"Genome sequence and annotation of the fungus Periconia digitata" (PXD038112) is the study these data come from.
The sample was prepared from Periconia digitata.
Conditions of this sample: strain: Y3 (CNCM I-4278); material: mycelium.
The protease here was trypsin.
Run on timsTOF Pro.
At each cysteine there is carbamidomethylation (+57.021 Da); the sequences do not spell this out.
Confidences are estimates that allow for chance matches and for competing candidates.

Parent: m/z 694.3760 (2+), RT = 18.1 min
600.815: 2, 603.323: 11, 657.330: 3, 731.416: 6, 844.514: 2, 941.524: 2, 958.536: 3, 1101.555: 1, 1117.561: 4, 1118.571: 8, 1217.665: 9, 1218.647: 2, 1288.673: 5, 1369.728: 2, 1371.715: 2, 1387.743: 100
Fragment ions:
- y5, 603.323
- y6 +K, 731.416
- y7 +L, 844.514
- y8 +N, 958.536
- y9 +C, 1118.571
- y11 +AV, 1288.673
- b6, 657.330
- y8-NH3, 941.524
- y9-NH3, 1101.555
- y10-NH3^2, 600.815
- p, 1387.743
First choice: VAVCNLKPVTMR, 0.99
Molecular formula: C59H106N18O16S2; Theoretical neutral mass: 1386.7476 Da; Precursor error: -7.3 ppm; Share of listed intensity explained: 88%; Backbone bonds with an ion: 6 of 11; From protein: tRNA-binding domain-containing protein (PDIGIT_LOCUS1919, A0A9W4XHN4); Protein positions: 394-405; Taxon: Periconia digitata; Cleavage: one end was not made by the enzyme; Stretches of unproven order: A2-V3, P8-R12